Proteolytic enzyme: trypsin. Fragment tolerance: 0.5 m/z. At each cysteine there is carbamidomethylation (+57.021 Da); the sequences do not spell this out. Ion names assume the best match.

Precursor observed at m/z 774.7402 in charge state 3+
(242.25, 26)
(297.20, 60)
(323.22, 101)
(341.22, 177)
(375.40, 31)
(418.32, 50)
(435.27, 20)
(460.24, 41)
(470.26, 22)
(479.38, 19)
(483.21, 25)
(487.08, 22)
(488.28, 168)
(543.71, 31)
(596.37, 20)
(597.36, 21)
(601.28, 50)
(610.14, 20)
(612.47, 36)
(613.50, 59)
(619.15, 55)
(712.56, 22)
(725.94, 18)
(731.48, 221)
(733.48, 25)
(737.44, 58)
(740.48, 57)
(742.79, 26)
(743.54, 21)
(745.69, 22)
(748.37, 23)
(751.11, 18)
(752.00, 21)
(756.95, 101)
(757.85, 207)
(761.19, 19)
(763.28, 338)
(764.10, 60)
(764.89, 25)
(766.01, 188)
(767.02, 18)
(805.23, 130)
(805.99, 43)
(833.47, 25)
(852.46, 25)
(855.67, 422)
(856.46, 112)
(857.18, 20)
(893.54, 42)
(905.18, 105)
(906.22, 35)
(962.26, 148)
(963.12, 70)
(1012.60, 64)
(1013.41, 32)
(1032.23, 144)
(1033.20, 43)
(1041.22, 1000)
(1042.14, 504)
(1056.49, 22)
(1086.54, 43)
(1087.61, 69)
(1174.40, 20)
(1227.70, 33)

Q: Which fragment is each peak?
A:
242.25,b2
601.28,y5-H2O
612.47,y11^2+
613.50,b6
712.56,y13^2+
731.48,y21-H2O^3+ or y21-NH3^3+
805.23,y15^2+
833.47,y7
852.46,b17^2+
855.67,y16^2+
905.18,y17^2+
962.26,y18^2+
1012.60,y19^2+
1032.23,y20-H2O^2+
1041.22,y20^2+
1086.54,y10

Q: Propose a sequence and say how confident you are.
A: LQGTNVTANSLHPGVVDTELTR
Estimated confidence: near certain

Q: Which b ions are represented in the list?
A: b2, b6 and b17.

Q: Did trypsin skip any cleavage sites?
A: Missed cleavages: none.

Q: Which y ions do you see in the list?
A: y7, y10, y11, y13, y15, y16, y17, y18, y19 and y20.

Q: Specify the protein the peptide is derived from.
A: Retinol dehydrogenase 13 (A0A8W8I7C1), residues 266 to 287 (shared; other genes: 3).